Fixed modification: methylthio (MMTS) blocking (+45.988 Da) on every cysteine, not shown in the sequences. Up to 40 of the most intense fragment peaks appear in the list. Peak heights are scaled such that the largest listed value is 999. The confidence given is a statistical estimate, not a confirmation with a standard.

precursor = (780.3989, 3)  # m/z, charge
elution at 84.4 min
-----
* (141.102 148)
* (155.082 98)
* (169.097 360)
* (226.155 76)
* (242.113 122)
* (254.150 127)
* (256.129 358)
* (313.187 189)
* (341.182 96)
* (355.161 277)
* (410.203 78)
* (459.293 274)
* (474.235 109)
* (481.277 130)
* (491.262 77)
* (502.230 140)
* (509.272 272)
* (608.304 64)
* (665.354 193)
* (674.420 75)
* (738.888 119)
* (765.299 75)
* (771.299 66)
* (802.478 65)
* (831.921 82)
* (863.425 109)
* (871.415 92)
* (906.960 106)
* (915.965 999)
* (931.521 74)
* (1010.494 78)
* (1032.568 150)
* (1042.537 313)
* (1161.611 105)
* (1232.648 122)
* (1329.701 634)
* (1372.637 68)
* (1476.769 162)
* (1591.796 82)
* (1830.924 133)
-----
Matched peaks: 459.293: y4; 674.420: y6; 802.478: y7; 931.521: y8; 1032.568: y9; 1161.611: y10; 1232.648: y11; 1329.701: y12; 665.354: y12^2; 1476.769: y13; 738.888: y13^2; 1591.796: y14; 831.921: y15^2; 1830.924: y17; 915.965: y17^2; 1042.537: y20^2; 169.097: b2; 256.129: b3; 410.203: b5; 509.272: b6; 863.425: b10; 1010.494: b11; 906.960: y17-H2O^2; 491.262: b6-H2O; 141.102: a2; 481.277: a6; 155.082: int. PG; 226.155: int. KP; 242.113: int. SPG; 254.150: int. PGV; 313.187: int. SKP; 341.182: int. SPGV; 355.161: int. PAAD; 502.230: int. PAADF
Ranking:
1) PASPGVPAADFPAETEQSKPSKK (secure, 99%)
Modified residues: none; Elemental formula: C103H163N27O35; Theoretical neutral mass: 2338.1805 Da; Precursor mass error: -2.4 ppm; Explained intensity: 93%; Bond coverage: 15 of 22; Specificity: one end was not made by the enzyme; Order not fixed by the main ion series: P1-A2, P4-G5, P7-A8, S18-K19, P20-K23

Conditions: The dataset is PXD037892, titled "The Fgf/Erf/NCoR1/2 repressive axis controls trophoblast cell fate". Sample source (organism): Mus musculus. Recorded for this sample: strain: TSGFP trophoblast stem cell line; material: trophoblast stem cells; genotype: Tbl1x-3xFlag overexpression; treatment: PD0325901; dose: 3 µM; extract: anti-FLAG co-immunoprecipitation of nuclear extract, on-bead digest; method: Orbitrap Fusion Lumos. Digested with trypsin. The peptide ions were fragmented by HCD.